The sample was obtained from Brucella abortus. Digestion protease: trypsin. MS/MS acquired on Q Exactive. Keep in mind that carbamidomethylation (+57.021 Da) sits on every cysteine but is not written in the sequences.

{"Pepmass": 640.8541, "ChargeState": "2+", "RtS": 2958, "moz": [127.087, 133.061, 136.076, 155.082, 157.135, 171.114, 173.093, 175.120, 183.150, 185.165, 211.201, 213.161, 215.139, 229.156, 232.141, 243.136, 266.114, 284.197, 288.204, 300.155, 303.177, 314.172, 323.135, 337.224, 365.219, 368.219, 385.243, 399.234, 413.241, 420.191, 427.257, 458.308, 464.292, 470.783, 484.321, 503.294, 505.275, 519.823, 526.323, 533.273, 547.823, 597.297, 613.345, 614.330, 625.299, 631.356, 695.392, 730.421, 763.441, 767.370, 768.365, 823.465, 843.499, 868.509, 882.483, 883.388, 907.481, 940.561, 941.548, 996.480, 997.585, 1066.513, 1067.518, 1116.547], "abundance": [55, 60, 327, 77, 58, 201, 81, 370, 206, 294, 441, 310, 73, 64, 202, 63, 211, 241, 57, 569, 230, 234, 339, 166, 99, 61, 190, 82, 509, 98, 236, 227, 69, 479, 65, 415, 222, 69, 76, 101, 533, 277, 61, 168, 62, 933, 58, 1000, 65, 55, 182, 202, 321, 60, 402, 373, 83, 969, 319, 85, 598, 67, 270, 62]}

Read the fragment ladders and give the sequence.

Taking the precursor at m/z 640.8541 with its charge of 2+, we get a neutral mass of 1279.694 Da.

Start at 19.018 (water plus a proton) and follow the y series from the C-terminus:
y1 175.120: +156.102 = R
y2 232.141: +57.021 = G
y3 303.177: +71.036 = A
y5 503.294: +200.117 = maybe L/I + S, or T + V; order not shown
y6 631.356: +128.062 = Q
y7 730.421: +99.065 = V
y8 843.499: +113.078 = L/I
y9 940.561: +97.062 = P
y10 997.585: +57.024 = G
Subtracting the last y ion from MH+: 283.12 = maybe P + W; order not shown

What the steps support is [gap 283.12]GPLVQ[gap 200.117]AGR; they leave the rest open. L is written for L/I.

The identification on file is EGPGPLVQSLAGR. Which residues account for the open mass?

283.12: EGP, 283.117 by calculation
200.117: SL, 200.116 by calculation
Total: 1279.688 Da calculated, 1279.694 Da from the precursor.

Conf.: 99%
Ions assigned: 175.120 y1; 232.141 y2; 303.177 y3; 503.294 y5; 631.356 y6; 730.421 y7; 843.499 y8; 940.561 y9; 470.783 y9²⁺; 997.585 y10; 547.823 y11²⁺; 399.234 y4-NH3; 613.345 y6-H2O; 614.330 y6-NH3; 266.114 b3-H2O; 323.135 b4-H2O; 420.191 b5-H2O; 533.273 b6-H2O; 127.087 int(GP-CO); 155.082 int(GP); 185.165 int(LV-CO); 213.161 int(LV); 365.219 int(PGPL)